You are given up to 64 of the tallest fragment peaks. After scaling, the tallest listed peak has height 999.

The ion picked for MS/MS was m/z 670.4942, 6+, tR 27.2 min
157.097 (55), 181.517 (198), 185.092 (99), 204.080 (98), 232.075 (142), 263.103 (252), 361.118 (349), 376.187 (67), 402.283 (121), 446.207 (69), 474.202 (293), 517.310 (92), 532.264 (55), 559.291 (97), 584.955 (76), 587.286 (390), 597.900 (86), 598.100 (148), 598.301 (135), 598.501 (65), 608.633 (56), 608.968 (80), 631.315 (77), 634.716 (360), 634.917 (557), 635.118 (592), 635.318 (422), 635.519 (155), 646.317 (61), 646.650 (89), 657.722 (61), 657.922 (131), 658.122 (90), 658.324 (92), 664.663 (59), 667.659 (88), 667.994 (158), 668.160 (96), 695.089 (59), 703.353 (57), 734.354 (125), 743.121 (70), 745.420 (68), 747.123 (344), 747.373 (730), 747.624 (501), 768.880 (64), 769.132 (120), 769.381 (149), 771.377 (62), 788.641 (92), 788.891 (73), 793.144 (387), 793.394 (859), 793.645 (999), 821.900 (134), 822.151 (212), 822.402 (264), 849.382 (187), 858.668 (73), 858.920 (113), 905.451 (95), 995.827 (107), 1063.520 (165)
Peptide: C(+57.02)AELLFDPSPLGHEKGEGIHTMLHDAVSAC(+57.02)DIDVRK, 90%
Modified residues: carbamidomethylation on C1 and carbamidomethylation on C30; Chemical formula: C172H273N49O56S3; Matched intensity: 21%; Cleavages seen: 12 of 35; From protein: Actin-related protein (ACT2, O24426); Protein positions: 261-296; Organism: Chlamydomonas reinhardtii
Peak assignments: 204.080 is a2, 232.075 is b2, 361.118 is b3, 376.187 is int. LFD, 402.283 is y3, 446.207 is a4, 474.202 is b4, 517.310 is y4, 532.264 is y9^2, 559.291 is a5, 587.286 is b5, 667.659 is p-NH3^6, 734.354 is b6, 745.420 is y6, 849.382 is b7, 905.451 is y7, 995.827 is y27^3, 1063.520 is y9

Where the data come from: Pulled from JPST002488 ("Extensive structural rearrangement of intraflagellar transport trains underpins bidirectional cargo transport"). The sample was prepared from Chlamydomonas reinhardtii. The sample: strain: CC-4422 (dhc1b-3, mt+); genotype: dhc1b-3 temperature-sensitive dynein-2 heavy chain mutant; material: cilia; treatment: 34 °C for 10 hours, in situ DSSO cross-linking; medium: Tris-acetate-phosphate (TAP); extract: DSSO cross-linked peptides, size exclusion chromatography fraction; fraction: SEC B2. Cleaved with trypsin. Instrument used: Orbitrap Eclipse.